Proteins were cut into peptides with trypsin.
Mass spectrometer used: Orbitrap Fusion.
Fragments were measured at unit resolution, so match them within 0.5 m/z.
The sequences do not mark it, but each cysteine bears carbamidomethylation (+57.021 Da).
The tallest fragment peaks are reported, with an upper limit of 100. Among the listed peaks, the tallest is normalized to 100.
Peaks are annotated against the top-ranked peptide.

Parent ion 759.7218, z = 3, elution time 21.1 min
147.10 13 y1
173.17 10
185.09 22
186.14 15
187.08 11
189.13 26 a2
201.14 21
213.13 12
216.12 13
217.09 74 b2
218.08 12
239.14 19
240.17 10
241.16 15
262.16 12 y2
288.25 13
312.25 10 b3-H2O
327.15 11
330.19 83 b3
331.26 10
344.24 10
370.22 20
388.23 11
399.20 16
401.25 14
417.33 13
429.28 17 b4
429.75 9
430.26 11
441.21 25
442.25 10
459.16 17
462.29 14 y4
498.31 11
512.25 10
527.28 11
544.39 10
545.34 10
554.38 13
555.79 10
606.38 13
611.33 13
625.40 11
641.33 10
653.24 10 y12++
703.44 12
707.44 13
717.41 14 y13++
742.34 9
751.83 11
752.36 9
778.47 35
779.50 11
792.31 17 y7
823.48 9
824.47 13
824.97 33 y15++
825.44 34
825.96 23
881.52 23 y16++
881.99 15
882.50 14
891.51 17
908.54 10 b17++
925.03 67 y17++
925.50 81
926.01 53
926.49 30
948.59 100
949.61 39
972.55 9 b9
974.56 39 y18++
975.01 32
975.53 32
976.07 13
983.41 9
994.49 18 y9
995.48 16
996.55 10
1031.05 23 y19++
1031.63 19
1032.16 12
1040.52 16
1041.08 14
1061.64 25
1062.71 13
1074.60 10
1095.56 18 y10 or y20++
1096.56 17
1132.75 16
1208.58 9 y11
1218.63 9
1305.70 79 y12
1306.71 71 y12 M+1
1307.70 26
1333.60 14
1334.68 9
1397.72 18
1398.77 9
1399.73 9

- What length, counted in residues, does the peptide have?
  Residue count: 21.

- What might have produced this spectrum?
  SELVSISQKPITSDSNESLDK
Match probability: 99%

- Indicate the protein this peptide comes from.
  Signal transduction protein with CBS domains (Nmar_1271, A9A1I8), residues 2 to 22.

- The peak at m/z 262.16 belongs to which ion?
  m/z 262.16, ion y2, the last 2 residues (DK), charge 1+.